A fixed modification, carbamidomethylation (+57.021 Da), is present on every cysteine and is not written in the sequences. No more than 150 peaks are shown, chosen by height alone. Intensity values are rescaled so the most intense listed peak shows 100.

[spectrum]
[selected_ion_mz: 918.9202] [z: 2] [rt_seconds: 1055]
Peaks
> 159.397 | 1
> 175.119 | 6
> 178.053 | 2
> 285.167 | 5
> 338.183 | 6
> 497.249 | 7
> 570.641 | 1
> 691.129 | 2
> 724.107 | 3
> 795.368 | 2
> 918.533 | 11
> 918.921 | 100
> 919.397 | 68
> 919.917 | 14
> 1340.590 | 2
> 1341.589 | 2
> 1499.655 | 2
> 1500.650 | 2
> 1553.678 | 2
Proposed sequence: GARPDVTESESGSPEYR [high]
PTMs: none
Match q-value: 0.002
Neutral mass: 1835.826 Da
Peak assignments: precursor^2 = 918.921, b5 = 497.249, y2 = 338.183, y1 = 175.119, b3 = 285.167, b15 = 1499.655, b15 M+1 = 1500.650, y7 = 795.368, y12 M+1 = 1341.589, y12 = 1340.590

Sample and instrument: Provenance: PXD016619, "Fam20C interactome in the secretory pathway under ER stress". Material from Homo sapiens was analysed. Sample conditions: strain: HepG2; material: cells; genotype: FLAG-tagged Fam20C overexpression; extract: anti-FLAG immunoprecipitation, in-gel digest. Digestion was done with trypsin. MS2 spectra: HCD, acquired on Q Exactive.